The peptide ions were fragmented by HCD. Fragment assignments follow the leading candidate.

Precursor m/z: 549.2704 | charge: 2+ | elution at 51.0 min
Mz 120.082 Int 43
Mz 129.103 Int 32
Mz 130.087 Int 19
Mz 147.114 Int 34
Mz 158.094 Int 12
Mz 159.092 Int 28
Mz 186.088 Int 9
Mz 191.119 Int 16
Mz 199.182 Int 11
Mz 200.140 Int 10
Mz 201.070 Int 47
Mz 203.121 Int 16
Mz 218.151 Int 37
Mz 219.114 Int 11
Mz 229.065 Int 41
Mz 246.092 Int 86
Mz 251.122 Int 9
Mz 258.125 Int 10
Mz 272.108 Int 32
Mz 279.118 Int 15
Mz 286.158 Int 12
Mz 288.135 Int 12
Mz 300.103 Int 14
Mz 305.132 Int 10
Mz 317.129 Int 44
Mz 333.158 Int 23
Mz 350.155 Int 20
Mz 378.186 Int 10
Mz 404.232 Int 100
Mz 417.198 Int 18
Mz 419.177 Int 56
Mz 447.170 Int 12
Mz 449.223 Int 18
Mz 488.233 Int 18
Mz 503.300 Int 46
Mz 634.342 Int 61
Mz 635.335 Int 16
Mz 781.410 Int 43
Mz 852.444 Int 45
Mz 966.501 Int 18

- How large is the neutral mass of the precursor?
  That works out to 1096.526 Da: (m/z − 1.00728) × 2.

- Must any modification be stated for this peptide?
  None to report.

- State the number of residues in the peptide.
  Peptide length = 9 residues.

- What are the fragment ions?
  {"404.232": "y3", "246.092": "b2", "634.342": "y5", "503.300": "y4", "852.444": "y7", "317.129": "b3", "781.410": "y6", "120.082": "immonium F", "229.065": "b2-NH3", "218.151": "y2", "147.114": "y1", "129.103": "y1-H2O", "159.092": "immonium W", "333.158": "internal-NAF", "350.155": "internal-AFM", "130.087": "y1-NH3", "417.198": "internal-MVW", "488.233": "internal-MVWA", "449.223": "internal-AFMV", "191.119": "internal-AF-CO", "279.118": "internal-FM", "300.103": "b3-NH3", "447.170": "b4-NH3", "286.158": "internal-VW", "158.094": "internal-NA-CO", "219.114": "internal-AF", "258.125": "internal-WA", "378.186": "internal-FMV", "200.140": "y2-H2O", "186.088": "internal-NA", "251.122": "internal-FM-CO"}

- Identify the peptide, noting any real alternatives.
  MNAFMVWAK [0.99]

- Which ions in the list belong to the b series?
  b2 and b3.

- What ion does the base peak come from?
  The annotation at m/z 404.232 is y3, which stands for the last 3 residues (WAK), charge 1+.

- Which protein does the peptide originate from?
  Transcription factor SOX-13 (SOX13, Q9UN79), residues 428 to 436; number of other genes with the same peptide: 5.

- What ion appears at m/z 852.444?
  m/z 852.444 is assigned as y7, that is, the last 7 residues (AFMVWAK), charge 1+.